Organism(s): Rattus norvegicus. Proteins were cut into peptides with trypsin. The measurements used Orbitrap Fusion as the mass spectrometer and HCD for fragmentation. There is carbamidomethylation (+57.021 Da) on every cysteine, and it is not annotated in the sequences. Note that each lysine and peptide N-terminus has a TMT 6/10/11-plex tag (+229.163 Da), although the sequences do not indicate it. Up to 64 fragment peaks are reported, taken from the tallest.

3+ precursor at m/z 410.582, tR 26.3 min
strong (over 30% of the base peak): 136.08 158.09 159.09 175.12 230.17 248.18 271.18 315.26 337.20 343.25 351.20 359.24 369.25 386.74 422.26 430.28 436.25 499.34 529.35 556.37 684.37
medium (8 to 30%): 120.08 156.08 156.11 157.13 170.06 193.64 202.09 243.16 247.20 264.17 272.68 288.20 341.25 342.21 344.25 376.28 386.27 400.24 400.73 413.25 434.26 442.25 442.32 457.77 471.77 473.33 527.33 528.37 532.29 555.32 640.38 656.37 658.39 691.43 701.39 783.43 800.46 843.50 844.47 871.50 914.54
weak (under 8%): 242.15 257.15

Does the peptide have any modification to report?
No, nothing to report.

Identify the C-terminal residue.
Arginine (R)

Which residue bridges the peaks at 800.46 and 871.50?
Observed 71.04, residue mass 71.04, matched to alanine (A).

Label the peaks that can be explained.
175.12 y1 | 288.20 y2 | 359.24 y3 | 430.28 y4 | 529.35 y5 | 658.39 y6 | 844.47 y7 | 386.27 b1 | 193.64 b1++ | 701.39 b3 | 351.20 b3++ | 800.46 b4 | 400.73 b4++ | 871.50 b5 | 436.25 b5++ | 471.77 b6++ | 158.09 y1-NH3 | 271.18 y2-NH3 | 342.21 y3-NH3 | 413.25 y4-NH3 | 640.38 y6-H2O | 555.32 b2-NH3 | 684.37 b3-NH3 | 783.43 b4-NH3 | 843.50 a5 | 242.15 VAA internal | 159.09 Imm-W | 230.17 intact tag

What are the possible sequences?
- RWEVAALR, firm, 99%

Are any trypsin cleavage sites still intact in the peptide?
1, on the C-terminal side of R1.